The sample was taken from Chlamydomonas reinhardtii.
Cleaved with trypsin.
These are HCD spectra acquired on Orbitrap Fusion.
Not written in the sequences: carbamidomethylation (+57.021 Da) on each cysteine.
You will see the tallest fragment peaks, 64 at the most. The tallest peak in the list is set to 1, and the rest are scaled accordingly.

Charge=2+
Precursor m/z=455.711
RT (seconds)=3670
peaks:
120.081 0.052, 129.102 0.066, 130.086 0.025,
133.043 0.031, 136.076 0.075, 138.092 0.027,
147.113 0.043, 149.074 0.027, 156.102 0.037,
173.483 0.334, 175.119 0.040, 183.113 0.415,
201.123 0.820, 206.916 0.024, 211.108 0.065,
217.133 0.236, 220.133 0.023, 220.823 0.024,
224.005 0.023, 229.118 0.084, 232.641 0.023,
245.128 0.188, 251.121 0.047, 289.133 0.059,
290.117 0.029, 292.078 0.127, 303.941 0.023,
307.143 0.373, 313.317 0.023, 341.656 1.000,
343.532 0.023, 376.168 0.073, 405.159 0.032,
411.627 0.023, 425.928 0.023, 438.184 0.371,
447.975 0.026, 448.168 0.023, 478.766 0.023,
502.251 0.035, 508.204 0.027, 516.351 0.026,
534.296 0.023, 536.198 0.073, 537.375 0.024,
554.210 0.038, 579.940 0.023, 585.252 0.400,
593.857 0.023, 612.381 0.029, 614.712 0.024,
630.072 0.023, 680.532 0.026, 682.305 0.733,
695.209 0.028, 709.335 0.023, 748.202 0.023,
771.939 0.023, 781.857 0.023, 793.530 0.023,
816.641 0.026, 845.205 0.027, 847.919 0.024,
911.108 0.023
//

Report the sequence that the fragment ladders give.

Precursor (2+) at m/z 455.711: neutral mass 909.407 Da.

y series, reading in from the C-terminus, initial value water plus a proton (19.018):
y1 147.113: +128.095 = K
y2 307.143: +160.030 = C(+57.02)
y3 438.184: +131.041 = M
y4 585.252: +147.068 = F
y5 682.305: +97.053 = P
MH+ - last y ion: 228.11 = a mass that would fit D + L/I, or E + V, or M + P

Together the steps give [228.11]PFMCK, with each open stretch written as its mass.

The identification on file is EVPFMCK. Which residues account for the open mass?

The gap of 228.11 is EV, calculated 228.111.
Whole peptide: calculated 909.409 Da, measured 909.407.

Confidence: 99%
Assigned peaks:
- y5^2+, 341.66
- a2, 201.12
- y5, 682.31
- y4, 585.25
- y2, 307.14
- y3, 438.18
- internal PF-28, 217.13
- internal PF, 245.13
- internal MC, 292.08
- b2, 229.12
- internal PFM, 376.17
- internal PFMC, 536.20
- y1-18, 129.10
- b2-18, 211.11
- y2-18, 289.13
- imm(F), 120.08
- y1, 147.11
- imm(C(cam)), 133.04
- y2-17, 290.12
- y1-17, 130.09